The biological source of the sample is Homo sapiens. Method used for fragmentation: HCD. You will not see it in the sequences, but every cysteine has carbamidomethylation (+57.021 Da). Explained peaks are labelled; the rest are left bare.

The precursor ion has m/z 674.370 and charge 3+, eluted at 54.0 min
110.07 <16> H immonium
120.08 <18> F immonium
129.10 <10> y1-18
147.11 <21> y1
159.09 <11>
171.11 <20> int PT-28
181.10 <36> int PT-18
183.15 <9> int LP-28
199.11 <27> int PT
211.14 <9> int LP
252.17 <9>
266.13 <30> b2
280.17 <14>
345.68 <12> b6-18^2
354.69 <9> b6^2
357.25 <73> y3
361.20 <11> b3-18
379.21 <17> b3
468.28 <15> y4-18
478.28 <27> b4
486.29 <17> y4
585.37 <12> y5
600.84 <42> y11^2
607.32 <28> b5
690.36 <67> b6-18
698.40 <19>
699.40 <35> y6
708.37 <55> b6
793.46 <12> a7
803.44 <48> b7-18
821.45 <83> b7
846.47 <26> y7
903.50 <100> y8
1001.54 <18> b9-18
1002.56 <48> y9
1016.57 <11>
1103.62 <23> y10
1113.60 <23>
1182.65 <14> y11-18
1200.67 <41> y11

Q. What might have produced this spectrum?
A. HQLVETLPTVGFNVEPLK, 90%

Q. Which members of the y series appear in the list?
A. y1, y3, y4, y5, y6, y7, y8, y9, y10 and y11.